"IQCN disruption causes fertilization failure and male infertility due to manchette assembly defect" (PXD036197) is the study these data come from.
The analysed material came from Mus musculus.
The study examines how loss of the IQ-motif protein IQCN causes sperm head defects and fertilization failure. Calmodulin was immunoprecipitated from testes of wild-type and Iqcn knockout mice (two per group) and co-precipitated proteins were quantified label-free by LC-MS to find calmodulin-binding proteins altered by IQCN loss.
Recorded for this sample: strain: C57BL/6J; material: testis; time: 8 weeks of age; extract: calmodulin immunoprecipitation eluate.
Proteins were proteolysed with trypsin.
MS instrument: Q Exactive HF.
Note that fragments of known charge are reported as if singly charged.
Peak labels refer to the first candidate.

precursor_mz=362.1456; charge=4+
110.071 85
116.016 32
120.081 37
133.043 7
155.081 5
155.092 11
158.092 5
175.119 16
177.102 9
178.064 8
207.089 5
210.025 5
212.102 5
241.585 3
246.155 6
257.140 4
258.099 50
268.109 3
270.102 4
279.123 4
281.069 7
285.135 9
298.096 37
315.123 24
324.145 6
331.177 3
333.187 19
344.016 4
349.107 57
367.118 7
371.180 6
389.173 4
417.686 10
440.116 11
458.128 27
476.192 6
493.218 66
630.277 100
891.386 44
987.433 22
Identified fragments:
- 175.12: y1 +R
- 246.16: y2 +A
- 333.19: y3 +S
- 493.22: y4 +C(+57.02)
- 630.28: y5 +H
- 389.17: y6++ +F
- 417.69: y7++ +G
- 891.39: y8 +G
- 298.10: b2 +HC(+57.02)
- 458.13: b3 +C(+57.02)
- 158.09: y1-NH3
- 476.19: y4-NH3
- 440.12: b3-H2O
- 270.10: a2
- 155.08: internal-PG
- 212.10: internal-PGG
- 257.14: internal-FH-CO
- 285.14: internal-FH
- 110.07: imm H
- 120.08: imm F
- 133.04: imm C(cam)
Candidates, best first:
1. HC(+57.02)C(+57.02)PGGFHC(+57.02)SAR (99%)
PTMs: carbamidomethylation on C2, carbamidomethylation on C3 and carbamidomethylation on C9; Chemical formula: C57H84N22O17S3; Precursor mass error: -1.0 ppm; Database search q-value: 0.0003; Organism: Mus musculus; Measured neutral mass: 1444.553 Da; Order not shown by the fragments: H1-C2